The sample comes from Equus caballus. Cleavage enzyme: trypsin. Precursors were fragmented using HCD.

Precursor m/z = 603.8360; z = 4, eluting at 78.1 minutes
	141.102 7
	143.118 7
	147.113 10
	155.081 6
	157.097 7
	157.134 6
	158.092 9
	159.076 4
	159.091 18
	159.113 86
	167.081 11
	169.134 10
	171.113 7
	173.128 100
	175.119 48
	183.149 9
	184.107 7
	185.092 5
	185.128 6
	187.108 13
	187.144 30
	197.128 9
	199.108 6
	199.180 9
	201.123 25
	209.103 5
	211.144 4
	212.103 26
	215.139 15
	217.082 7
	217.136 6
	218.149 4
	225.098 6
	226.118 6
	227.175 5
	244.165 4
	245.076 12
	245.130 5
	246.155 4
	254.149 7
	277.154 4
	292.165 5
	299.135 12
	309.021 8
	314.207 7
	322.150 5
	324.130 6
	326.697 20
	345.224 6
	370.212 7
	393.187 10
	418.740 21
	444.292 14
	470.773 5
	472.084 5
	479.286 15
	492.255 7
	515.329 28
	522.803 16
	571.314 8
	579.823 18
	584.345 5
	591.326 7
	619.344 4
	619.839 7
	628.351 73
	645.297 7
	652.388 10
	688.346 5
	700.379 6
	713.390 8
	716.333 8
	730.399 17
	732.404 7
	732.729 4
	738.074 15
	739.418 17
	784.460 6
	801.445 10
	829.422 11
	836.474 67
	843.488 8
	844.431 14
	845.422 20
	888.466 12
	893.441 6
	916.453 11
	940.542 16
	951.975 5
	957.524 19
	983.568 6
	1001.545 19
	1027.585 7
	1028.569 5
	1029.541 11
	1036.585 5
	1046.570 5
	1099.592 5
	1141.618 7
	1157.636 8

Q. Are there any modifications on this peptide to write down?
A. The answer is no.

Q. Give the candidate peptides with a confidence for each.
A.
* SLLMERDALKPNSPLTARLMR [confident]

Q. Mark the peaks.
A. 158.092 (y1-NH3), 173.128 (a2), 175.119 (y1), 201.123 (b2), 299.135 (PNS internal), 314.207 (b3), 470.773 (y8-NH3++), 479.286 (y8++), 522.803 (y9++), 571.314 (y10-NH3++), 579.823 (y10++), 619.839 (y11-NH3++), 628.351 (y11++), 700.379 (y18+++), 730.399 (b6), 738.074 (y19+++), 784.460 (y14++), 843.488 (y7-NH3), 845.422 (b7), 888.466 (a8), 916.453 (b8), 940.542 (y8-NH3), 1001.545 (a9), 1029.541 (b9), 1141.618 (y10-NH3), 1157.636 (b10)